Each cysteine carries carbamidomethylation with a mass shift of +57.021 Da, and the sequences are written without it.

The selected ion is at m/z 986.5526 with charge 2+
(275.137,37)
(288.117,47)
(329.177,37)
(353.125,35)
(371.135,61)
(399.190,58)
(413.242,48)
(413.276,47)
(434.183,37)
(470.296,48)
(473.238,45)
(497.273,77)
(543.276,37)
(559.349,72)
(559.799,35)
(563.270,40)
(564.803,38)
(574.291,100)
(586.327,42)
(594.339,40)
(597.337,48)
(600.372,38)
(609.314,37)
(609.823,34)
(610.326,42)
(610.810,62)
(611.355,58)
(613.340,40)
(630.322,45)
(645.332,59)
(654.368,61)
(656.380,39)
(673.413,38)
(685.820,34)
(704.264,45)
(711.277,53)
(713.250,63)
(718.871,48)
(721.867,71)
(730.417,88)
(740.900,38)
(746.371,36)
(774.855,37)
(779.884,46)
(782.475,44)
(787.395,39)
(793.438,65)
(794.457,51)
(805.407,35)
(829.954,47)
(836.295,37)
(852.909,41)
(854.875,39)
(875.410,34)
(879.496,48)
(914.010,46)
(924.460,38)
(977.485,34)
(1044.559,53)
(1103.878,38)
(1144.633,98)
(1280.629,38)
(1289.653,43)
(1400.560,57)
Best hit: TLVSNLTVSEQQLVEIAK
How sure: fairly high
PTMs: none
Calculated mass: 1971.0888 Da
Error: +0.9 ppm
Protein: ABC transporter related protein (Cthe_0391, A3DCF0)
Organism: Acetivibrio thermocellus
Observed mass: 1971.091 Da
Identified fragments: 559.349 y5; 1144.633 y10; 829.954 y15^2; 879.496 y16^2; 1044.559 b10; 782.475 y7-H2O; 613.340 y11-H2O^2; 497.273 b5-H2O; 611.355 b6-NH3

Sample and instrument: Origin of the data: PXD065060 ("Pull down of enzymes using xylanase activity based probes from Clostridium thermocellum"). organism=Acetivibrio thermocellus DSM 2360. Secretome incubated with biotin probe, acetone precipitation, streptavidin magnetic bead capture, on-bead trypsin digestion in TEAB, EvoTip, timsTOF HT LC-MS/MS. Sample details: strain: DSM 2360; material: secretome; medium: MTC medium with cellobiose. enzyme=trypsin. Acquisition was done on timsTOF HT.